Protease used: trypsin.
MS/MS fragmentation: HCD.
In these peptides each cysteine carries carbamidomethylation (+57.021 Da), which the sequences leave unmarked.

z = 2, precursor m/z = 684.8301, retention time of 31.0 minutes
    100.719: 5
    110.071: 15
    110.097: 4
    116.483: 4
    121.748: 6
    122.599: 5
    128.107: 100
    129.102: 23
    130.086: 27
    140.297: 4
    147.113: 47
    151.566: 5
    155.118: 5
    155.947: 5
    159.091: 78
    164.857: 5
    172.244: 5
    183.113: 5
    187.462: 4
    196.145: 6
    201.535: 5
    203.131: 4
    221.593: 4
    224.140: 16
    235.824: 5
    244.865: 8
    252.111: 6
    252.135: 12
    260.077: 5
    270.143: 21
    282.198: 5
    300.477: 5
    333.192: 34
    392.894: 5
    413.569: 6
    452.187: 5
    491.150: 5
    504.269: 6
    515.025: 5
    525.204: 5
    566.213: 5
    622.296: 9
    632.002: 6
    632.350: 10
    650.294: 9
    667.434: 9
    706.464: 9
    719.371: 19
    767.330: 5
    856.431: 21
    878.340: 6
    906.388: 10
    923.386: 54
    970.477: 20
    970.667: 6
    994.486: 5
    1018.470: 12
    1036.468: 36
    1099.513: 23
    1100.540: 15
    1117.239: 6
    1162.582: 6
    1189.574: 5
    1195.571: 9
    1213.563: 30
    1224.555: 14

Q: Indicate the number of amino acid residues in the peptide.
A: The peptide has 11 residues.

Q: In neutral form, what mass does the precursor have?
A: In daltons, 1367.646, from (m/z − 1.00728) × 2.

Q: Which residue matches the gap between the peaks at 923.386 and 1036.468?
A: The residue mass of leucine or isoleucine (L/I) is 113.084, which matches the gap of 113.082.

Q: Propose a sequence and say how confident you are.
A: [+42.0106]-LNENHSGELWK - 0.99

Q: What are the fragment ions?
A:
- y1, 147.11
- y2, 333.19
- y6, 719.37
- y7, 856.43
- y8, 970.48
- y9, 1099.51
- y10, 1213.56
- b2, 270.14
- b5, 650.29
- b8, 923.39
- b9, 1036.47
- y1-H2O, 129.10
- y1-NH3, 130.09
- b2-H2O, 252.14
- b9-H2O, 1018.47
- a1, 128.11
- a5, 622.30
- internal-NH, 252.11
- immonium H, 110.07
- immonium W, 159.09

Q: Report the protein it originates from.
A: Scaffold protein ILK (ILK, Q13418), residues 199 to 209.

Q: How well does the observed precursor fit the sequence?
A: A theoretical m/z of 684.8308 puts the error at -1.0 ppm.

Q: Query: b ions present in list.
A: b2, b5, b8 and b9.